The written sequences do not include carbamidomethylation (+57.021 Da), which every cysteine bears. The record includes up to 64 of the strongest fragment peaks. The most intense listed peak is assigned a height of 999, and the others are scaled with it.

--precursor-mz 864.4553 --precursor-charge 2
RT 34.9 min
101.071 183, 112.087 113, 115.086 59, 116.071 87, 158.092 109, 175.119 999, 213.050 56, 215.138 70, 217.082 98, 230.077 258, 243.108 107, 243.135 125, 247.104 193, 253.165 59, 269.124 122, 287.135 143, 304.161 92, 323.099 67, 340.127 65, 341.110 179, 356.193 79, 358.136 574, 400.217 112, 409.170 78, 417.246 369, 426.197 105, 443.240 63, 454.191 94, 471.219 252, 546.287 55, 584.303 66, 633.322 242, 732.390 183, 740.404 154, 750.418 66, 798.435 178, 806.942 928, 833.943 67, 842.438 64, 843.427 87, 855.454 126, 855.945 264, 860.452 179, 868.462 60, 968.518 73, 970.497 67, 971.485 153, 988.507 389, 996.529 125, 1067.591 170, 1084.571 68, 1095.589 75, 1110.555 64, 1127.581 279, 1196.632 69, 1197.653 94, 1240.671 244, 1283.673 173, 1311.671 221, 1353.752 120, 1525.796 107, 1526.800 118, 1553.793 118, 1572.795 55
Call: DNQLLRQQVSELER
Est. probability: 99%
Modified residues: none
Molecular formula: C71H122N24O26
Monoisotopic mass: 1726.8962 Da
Precursor mass error: -0.1 ppm
Observed mass: 1726.896 Da
Order not shown by the fragments: none
Fragment assignments: 175.12: y1, 806.94: y13++, 358.14: b3, 988.51: y8, 417.25: y3, 1127.58: y9-NH3, 855.95: prec-NH3++, 230.08: b2, 471.22: b4, 1240.67: y10-NH3, 633.32: y5, 1311.67: b11, 732.39: y6, 101.07: Q immonium, 341.11: b3-NH3, 860.45: y7, 798.44: y13-NH3++, 1283.67: a11, 1067.59: a9, 740.40: b6, 971.49: y8-NH3, 287.14: y2-NH3, 855.45: prec-H2O++, 243.14: internal EL, 996.53: b8, 1353.75: y11-NH3, 1526.80: a13 isotope, 1553.79: b13, 112.09: R-NH3 immonium, 400.22: y3-NH3, 158.09: y1-NH3, 243.11: internal NQ, 1525.80: a13, 217.08: internal SE, 454.19: b4-NH3, 304.16: y2, 843.43: y7-NH3, 356.19: internal NQL, 1095.59: b9, 215.14: internal EL-CO, 970.50: y8-H2O, 584.30: b5, 340.13: b3-H2O, 842.44: y7-H2O, 868.46: b7, 213.05: b2-NH3, 546.29: y4

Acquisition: Sample conditions: run type: standard. Fragmentation type: HCD. Sample: chemically synthesised peptides.